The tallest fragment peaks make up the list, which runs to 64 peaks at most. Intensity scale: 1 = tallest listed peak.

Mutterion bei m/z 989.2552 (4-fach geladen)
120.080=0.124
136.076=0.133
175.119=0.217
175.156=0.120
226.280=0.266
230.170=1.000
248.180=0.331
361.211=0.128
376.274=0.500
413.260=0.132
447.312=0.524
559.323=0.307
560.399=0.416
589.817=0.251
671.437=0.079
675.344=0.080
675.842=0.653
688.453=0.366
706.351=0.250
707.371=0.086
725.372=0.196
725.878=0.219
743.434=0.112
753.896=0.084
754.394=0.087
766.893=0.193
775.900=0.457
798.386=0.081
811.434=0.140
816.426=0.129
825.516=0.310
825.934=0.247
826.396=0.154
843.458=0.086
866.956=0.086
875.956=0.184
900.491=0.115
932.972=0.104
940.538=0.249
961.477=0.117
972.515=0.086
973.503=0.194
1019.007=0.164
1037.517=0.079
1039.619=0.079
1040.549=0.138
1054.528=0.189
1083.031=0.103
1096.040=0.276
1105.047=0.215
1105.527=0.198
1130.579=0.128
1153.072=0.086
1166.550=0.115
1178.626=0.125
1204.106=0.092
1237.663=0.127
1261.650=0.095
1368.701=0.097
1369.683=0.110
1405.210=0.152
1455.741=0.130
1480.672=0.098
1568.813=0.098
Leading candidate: (+229.16)-MMVDK(+229.16)DGDVTVTNDGATILSMM(+15.99)DVDHQIAK(+229.16)
How sure: weak
Could also be: (+229.16)-MMVDK(+229.16)DGDVTVTNDGATILSM(+15.99)MDVDHQIAK(+229.16) - weak
Same sequence; the site is what is uncertain.
Organism: Homo sapiens; Neutral mass: 3952.992 Da
Ions assigned under the best match:
120.080=0.124 ?
136.076=0.133 ?
175.119=0.217 ?
175.156=0.120 ?
226.280=0.266 ?
230.170=1.000 tag ion
248.180=0.331 ?
361.211=0.128 b1
376.274=0.500 y1
413.260=0.132 y5^2+
447.312=0.524 y2
559.323=0.307 ?
560.399=0.416 y3
589.817=0.251 b6^2+
671.437=0.079 y4-NH3
675.344=0.080 ?
675.842=0.653 b8^2+
688.453=0.366 y4
706.351=0.250 b4
707.371=0.086 ?
725.372=0.196 b9^2+
725.878=0.219 b9^2+ M+1
743.434=0.112 ?
753.896=0.084 ?
754.394=0.087 ?
766.893=0.193 b10-H2O^2+
775.900=0.457 b10^2+
798.386=0.081 ?
811.434=0.140 ?
816.426=0.129 b11-H2O^2+
825.516=0.310 y5
825.934=0.247 ?
826.396=0.154 ?
843.458=0.086 ?
866.956=0.086 b12-H2O^2+
875.956=0.184 b12^2+
900.491=0.115 ?
932.972=0.104 b13^2+
940.538=0.249 y6
961.477=0.117 ?
972.515=0.086 ?
973.503=0.194 ?
1019.007=0.164 b15^2+
1037.517=0.079 ?
1039.619=0.079 y7
1040.549=0.138 ?
1054.528=0.189 b16^2+
1083.031=0.103 ?
1096.040=0.276 b17-H2O^2+
1105.047=0.215 b17^2+
1105.527=0.198 ?
1130.579=0.128 ?
1153.072=0.086 y19^2+
1166.550=0.115 ?
1178.626=0.125 b6
1204.106=0.092 ?
1237.663=0.127 ?
1261.650=0.095 b20^2+
1368.701=0.097 ?
1369.683=0.110 ?
1405.210=0.152 ?
1455.741=0.130 y11-CH4SO
1480.672=0.098 ?
1568.813=0.098 ?

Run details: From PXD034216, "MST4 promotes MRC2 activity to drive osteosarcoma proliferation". The material is from Homo sapiens. The sample: strain: SaOS-2; material: osteosarcoma cells; tmt mix: MST4 overexpression and empty vector control, three replicates each. Enzyme: trypsin. Fragmentation was carried out by HCD, with Orbitrap Fusion as the instrument.